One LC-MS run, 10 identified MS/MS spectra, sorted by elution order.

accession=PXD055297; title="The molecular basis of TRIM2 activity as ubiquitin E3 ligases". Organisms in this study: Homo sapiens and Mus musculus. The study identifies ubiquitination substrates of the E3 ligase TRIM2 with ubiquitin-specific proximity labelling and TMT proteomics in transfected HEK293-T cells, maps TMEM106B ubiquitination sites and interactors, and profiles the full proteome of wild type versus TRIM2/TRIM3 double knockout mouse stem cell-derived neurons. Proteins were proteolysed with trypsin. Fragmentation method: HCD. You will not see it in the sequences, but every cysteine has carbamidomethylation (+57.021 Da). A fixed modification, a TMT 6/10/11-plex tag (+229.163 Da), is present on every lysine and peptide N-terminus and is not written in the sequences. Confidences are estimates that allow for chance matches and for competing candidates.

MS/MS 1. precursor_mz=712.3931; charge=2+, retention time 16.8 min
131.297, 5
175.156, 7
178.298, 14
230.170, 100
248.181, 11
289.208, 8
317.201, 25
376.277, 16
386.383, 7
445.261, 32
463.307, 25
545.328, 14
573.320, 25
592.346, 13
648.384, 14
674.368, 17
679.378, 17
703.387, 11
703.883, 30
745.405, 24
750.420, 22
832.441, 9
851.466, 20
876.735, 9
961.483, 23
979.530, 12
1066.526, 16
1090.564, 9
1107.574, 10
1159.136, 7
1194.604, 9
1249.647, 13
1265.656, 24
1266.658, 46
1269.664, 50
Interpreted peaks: 376.28 is y1 +K, 463.31 is y2 +S, 592.35 is y3 +E, 679.38 is y4 +S, 750.42 is y5 +A, 851.47 is y6 +T, 979.53 is y7 +Q, 1107.57 is y8 +Q, 317.20 is b1 +S, 445.26 is b2 +Q, 573.32 is b3 +Q, 674.37 is b4 +T, 745.41 is b5 +A, 832.44 is b6 +S, 961.48 is b7 +E, 1090.56 is y8-NH3, 289.21 is a1, 545.33 is a3, 703.39 is p-H2O(2+), 703.88 is p-NH3(2+), 230.17 is tag ion
Leading candidate: SQQTASESK
Assignment confidence: 0.99

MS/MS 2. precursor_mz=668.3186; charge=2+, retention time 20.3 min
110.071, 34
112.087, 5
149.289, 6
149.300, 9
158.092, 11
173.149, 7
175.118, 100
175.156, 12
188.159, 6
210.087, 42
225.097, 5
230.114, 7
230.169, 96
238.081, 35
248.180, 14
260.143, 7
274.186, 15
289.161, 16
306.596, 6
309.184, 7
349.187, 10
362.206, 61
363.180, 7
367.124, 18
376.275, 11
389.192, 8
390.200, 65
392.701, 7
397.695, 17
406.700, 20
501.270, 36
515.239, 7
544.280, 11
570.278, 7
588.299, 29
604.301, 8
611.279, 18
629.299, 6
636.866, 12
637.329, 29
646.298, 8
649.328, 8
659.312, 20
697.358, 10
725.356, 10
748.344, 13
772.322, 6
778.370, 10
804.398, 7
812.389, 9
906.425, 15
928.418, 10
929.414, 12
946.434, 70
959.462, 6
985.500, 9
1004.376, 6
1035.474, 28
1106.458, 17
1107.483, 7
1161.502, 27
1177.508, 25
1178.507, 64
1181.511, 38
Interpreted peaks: 175.12 is y1 +R, 611.28 is y5, 748.34 is y6 +H, 946.43 is y8 +PT, 390.20 is b1 +C, 588.30 is b3 +PT, 725.36 is b4 +H, 363.18 is b4(2+), 812.39 is b5 +S, 406.70 is b5(2+), 959.46 is b6 +F, 1161.50 is b8 +SD, 158.09 is y1-NH3, 928.42 is y8-H2O, 929.41 is y8-NH3, 397.70 is b5-H2O(2+), 362.21 is a1, 697.36 is a4, 659.31 is p-H2O(2+), 225.10 is internal HS, 110.07 is imm H, 112.09 is imm R-NH3, 230.17 is tag ion
Leading candidate: CPTHSFSDR
Assignment confidence: 0.98

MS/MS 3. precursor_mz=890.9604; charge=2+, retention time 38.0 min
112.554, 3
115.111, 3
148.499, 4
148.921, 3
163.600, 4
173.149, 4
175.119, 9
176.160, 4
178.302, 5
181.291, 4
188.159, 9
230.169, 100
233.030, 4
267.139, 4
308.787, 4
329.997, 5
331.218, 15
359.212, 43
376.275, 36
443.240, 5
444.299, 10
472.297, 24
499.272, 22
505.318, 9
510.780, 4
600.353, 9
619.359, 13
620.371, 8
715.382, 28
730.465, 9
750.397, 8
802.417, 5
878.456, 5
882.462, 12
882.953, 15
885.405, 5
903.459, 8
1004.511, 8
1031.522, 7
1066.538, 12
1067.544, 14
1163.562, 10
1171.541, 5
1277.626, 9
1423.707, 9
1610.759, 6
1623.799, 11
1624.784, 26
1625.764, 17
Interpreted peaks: 376.28 is y1 +K, 505.32 is y2 +E, 619.36 is y3 +N, 750.40 is y4 +M, 878.46 is y5 +Q, 1066.54 is y7 +ST, 359.21 is b1 +E, 472.30 is b2 +L, 600.35 is b3 +Q, 715.38 is b4 +D, 802.42 is b5 +S, 903.46 is b6 +T, 1031.52 is b7 +Q, 1163.56 is y8-H2O, 331.22 is a1, 444.30 is a2, 230.17 is tag ion, 1067.54 is y7 isotope
Leading candidate: ELQDSTQMNEK
Assignment confidence: 0.99

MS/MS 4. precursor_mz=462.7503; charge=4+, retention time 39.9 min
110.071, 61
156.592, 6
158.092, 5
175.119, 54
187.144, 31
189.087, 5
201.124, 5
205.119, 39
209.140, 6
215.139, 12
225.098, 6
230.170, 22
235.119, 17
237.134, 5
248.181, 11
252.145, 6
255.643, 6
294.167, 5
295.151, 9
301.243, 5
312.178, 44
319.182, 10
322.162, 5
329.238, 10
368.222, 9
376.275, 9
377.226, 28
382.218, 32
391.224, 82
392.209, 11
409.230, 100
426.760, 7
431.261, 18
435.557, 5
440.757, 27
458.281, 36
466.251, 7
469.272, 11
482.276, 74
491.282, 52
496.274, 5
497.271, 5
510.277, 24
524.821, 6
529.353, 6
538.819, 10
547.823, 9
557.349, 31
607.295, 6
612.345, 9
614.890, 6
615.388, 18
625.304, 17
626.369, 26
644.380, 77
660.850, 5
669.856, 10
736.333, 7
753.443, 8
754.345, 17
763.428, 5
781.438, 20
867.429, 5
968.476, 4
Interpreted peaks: 175.12 is y1 +R, 312.18 is y2 +H, 156.59 is y2(2+), 409.23 is y3 +P, 205.12 is y3(2+), 510.28 is y4 +T, 255.64 is y4(2+), 625.30 is y5 +D, 754.35 is y6 +E, 867.43 is y7 +L, 968.48 is y8 +T, 329.24 is b1 +V, 458.28 is b2 +E, 557.35 is b3 +V, 644.38 is b4 +S, 781.44 is b5 +H, 391.22 is b5(2+), 440.76 is b6(2+) +V, 491.28 is b7(2+) +T, 547.82 is b8(2+) +L, 612.35 is b9(2+) +E, 669.86 is b10(2+) +D, 158.09 is y1-NH3, 294.17 is y2-H2O, 295.15 is y2-NH3, 607.30 is y5-H2O, 736.33 is y6-H2O, 626.37 is b4-H2O, 763.43 is b5-H2O, 382.22 is b5-H2O(2+), 482.28 is b7-H2O(2+), 538.82 is b8-H2O(2+), 660.85 is b10-H2O(2+), 301.24 is a1, 529.35 is a3, 753.44 is a5, 187.14 is internal TL-CO, 201.12 is internal VT, 209.14 is internal HV-CO, 215.14 is internal TL, 225.10 is internal SH, 235.12 is internal PH, 237.13 is internal HV, 110.07 is imm H, 230.17 is tag ion
Leading candidate: VEVSHVTLEDTPHR
Assignment confidence: 0.99

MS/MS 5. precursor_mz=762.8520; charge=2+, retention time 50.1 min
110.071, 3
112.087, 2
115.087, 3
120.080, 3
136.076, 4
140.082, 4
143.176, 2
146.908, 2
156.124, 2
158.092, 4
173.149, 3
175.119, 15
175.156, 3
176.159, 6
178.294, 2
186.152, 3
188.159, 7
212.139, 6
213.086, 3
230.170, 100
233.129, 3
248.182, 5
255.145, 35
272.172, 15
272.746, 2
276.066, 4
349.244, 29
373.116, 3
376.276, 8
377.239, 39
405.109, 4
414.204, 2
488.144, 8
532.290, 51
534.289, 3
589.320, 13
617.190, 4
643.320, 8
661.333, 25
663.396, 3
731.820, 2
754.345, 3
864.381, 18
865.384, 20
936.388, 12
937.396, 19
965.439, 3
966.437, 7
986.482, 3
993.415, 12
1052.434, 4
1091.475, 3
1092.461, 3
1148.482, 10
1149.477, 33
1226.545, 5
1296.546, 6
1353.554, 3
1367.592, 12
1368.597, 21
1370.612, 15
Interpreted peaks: 175.12 is y1 +R, 272.17 is y2 +P, 532.29 is y4 +PY, 661.33 is y5 +E, 936.39 is y7 +CD, 1148.48 is y9 +PD, 377.24 is b1 +F, 589.32 is b3 +PD, 864.38 is b5 +CD, 993.42 is b6 +E, 158.09 is y1-NH3, 255.15 is y2-NH3, 643.32 is y5-H2O, 349.24 is a1, 754.35 is p-NH3(2+), 213.09 is internal PD, 276.07 is internal DC, 373.12 is internal PDC, 405.11 is internal CDE, 488.14 is internal PDCD, 617.19 is internal PDCDE, 112.09 is imm R-NH3, 120.08 is imm F, 136.08 is imm Y, 230.17 is tag ion, 865.38 is b5 isotope
Leading candidate: FPDCDEPYPR
Assignment confidence: 0.99

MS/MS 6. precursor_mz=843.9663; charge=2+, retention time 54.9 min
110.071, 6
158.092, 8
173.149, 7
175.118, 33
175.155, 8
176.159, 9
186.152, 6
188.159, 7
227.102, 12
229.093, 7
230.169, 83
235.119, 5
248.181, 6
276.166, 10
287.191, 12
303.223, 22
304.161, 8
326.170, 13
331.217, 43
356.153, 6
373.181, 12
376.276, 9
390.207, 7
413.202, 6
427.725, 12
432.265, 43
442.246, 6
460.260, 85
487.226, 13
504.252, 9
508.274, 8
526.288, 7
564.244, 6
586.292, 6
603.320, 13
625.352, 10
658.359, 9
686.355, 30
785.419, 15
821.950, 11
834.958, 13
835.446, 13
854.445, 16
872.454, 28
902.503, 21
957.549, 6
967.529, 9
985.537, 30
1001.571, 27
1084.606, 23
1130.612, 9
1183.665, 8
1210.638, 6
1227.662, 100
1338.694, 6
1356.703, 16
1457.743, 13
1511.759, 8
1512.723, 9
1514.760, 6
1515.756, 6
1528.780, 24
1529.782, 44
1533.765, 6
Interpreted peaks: 175.12 is y1 +R, 276.17 is y2 +T, 390.21 is y3 +N, 504.25 is y4 +N, 603.32 is y5 +V, 902.50 is y8 +SLV, 1001.57 is y9 +V, 1130.61 is y10 +E, 1227.66 is y11 +P, 1356.70 is y12 +E, 331.22 is b1 +T, 460.26 is b2 +E, 686.36 is b4 +PE, 785.42 is b5 +V, 872.45 is b6 +S, 985.54 is b7 +L, 1084.61 is b8 +V, 1183.67 is b9 +V, 158.09 is y1-NH3, 373.18 is y3-NH3, 487.23 is y4-NH3, 586.29 is y5-NH3, 1210.64 is y11-NH3, 1338.69 is y12-H2O, 442.25 is b2-H2O, 854.45 is b6-H2O, 967.53 is b7-H2O, 303.22 is a1, 432.27 is a2, 658.36 is a4, 957.55 is a7, 834.96 is p-H2O(2+), 835.45 is p-NH3(2+), 227.10 is internal EP, 229.09 is internal NN, 326.17 is internal PEV, 413.20 is internal PEVS, 526.29 is internal PEVSL, 625.35 is internal PEVSLV, 230.17 is tag ion
Leading candidate: TEPEVSLVVNNTR
Assignment confidence: 0.99

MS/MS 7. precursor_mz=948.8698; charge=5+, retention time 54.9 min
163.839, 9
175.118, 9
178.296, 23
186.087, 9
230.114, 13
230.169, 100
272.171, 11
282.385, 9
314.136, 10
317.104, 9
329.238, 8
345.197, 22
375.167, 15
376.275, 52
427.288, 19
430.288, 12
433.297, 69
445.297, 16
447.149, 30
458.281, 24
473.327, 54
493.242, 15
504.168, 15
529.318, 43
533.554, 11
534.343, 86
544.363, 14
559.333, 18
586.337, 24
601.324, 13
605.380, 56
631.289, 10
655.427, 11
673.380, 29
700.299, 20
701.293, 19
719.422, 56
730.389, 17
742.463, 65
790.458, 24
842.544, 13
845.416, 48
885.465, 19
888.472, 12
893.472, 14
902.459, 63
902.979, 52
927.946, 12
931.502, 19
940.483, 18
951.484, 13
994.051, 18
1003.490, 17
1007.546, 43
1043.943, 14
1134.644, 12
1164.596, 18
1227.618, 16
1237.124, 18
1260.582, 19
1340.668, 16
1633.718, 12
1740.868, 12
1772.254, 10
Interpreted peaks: 376.28 is y1 +K, 433.30 is y2 +G, 534.34 is y3 +T, 605.38 is y4 +A, 719.42 is y5 +N, 790.46 is y6 +A, 1740.87 is y29(2+), 345.20 is b1 +D, 458.28 is b2 +I, 529.32 is b3 +A, 586.34 is b4 +G, 673.38 is b5 +S, 730.39 is b6 +G, 845.42 is b7 +D, 1003.49 is b9 +GT, 1260.58 is b11 +QE, 1007.55 is b16(2+), 893.47 is b14-H2O(2+), 1227.62 is b21-NH3(2+), 430.29 is a2, 186.09 is internal AN, 230.11 is internal TQ, 314.14 is internal PSE, 427.29 is internal SK-H2O, 445.30 is internal SK, 544.36 is internal VSK, 230.17 is tag ion
Leading candidate: DIAGSGDGTQEVSKPLPSEGSLAEADHTAHEEM[Oxidation]EANATGK
Assignment confidence: 0.90

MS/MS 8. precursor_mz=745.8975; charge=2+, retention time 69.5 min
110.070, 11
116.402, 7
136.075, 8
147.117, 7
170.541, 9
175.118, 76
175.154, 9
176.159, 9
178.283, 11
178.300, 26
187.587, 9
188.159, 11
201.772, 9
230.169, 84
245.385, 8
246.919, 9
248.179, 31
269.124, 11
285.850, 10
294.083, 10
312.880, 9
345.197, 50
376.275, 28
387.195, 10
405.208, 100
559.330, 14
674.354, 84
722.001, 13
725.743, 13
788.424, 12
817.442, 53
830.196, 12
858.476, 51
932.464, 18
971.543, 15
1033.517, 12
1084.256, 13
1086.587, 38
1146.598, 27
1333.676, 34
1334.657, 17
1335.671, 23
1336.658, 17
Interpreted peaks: 175.12 is y1 +R, 405.21 is y3 +TE, 817.44 is y7, 932.46 is y8 +D, 1033.52 is y9 +T, 1146.60 is y10 +L, 345.20 is b1 +D, 559.33 is b3 +LT, 674.35 is b4 +D, 858.48 is b6 +AL, 1086.59 is b8 +LD, 387.20 is y3-H2O, 230.17 is tag ion
Leading candidate: DLTDALLDTER
Assignment confidence: 0.99

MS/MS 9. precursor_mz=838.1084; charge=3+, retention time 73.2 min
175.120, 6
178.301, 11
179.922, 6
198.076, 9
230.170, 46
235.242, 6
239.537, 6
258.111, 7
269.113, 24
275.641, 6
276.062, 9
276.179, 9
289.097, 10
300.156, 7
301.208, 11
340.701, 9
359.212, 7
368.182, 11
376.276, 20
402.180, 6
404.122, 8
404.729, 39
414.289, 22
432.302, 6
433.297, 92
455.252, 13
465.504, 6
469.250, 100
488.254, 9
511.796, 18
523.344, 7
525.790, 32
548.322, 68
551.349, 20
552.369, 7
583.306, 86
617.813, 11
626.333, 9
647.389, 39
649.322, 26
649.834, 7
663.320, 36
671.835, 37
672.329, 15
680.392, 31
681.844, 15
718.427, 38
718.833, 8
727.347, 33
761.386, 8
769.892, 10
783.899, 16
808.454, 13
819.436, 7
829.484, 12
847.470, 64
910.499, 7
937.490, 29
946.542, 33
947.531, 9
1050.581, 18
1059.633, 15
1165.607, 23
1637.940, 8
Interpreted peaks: 376.28 is y1 +K, 433.30 is y2 +G, 548.32 is y3 +D, 647.39 is y4 +V, 718.43 is y5 +A, 847.47 is y6 +E, 946.54 is y7 +V, 1059.63 is y8 +L, 301.21 is b1 +A, 414.29 is b2 +L, 551.35 is b3 +H, 276.18 is b3(2+), 680.39 is b4 +E, 340.70 is b4(2+), 808.45 is b5 +Q, 404.73 is b5(2+), 937.49 is b6 +E, 469.25 is b6(2+), 1050.58 is b7 +I, 525.79 is b7(2+), 1165.61 is b8 +D, 583.31 is b8(2+), 663.32 is b9(2+) +C, 727.35 is b10(2+) +Q, 783.90 is b11(2+) +L, 718.83 is b10-NH3(2+), 276.06 is internal DC, 289.10 is internal CQ, 300.16 is internal VEA, 402.18 is internal CQL, 404.12 is internal DCQ, 230.17 is tag ion
Leading candidate: ALHEQEIDCQLVEAVDGK
Assignment confidence: 0.99

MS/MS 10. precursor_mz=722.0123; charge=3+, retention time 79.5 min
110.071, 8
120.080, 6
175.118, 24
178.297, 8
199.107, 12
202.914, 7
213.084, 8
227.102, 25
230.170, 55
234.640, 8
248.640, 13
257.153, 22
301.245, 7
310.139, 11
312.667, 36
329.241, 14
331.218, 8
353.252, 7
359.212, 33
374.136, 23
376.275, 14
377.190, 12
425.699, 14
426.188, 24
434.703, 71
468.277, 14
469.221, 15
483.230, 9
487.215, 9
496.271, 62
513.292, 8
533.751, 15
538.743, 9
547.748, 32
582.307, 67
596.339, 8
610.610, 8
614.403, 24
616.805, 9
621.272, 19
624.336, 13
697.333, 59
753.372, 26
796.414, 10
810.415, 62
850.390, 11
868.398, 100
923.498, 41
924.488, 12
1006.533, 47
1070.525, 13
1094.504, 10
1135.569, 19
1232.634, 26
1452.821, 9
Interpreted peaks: 175.12 is y1 +R, 469.22 is y3 +MY, 582.31 is y4 +L, 697.33 is y5 +D, 810.42 is y6 +I, 923.50 is y7 +L, 1070.53 is y8 +M[Oxidation], 359.21 is b1 +E, 496.27 is b2 +H, 248.64 is b2(2+), 624.34 is b3 +Q, 312.67 is b3(2+), 753.37 is b4 +E, 377.19 is b4(2+), 868.40 is b5 +D, 434.70 is b5(2+), 483.23 is b6(2+) +P, 1094.50 is b7 +E, 547.75 is b7(2+), 621.27 is b8(2+) +M[Oxidation], 1006.53 is y8-CH4SO, 1232.63 is y10-CH4SO, 850.39 is b5-H2O, 425.70 is b5-H2O(2+), 426.19 is b5-NH3(2+), 538.74 is b7-H2O(2+), 331.22 is a1, 468.28 is a2, 596.34 is a3, 199.11 is internal PE-CO, 227.10 is internal PE, 374.14 is internal PEM[Oxidation], 110.07 is imm H, 230.17 is tag ion
Leading candidate: EHQEDPEM[Oxidation]LIDLMYR
Assignment confidence: 0.99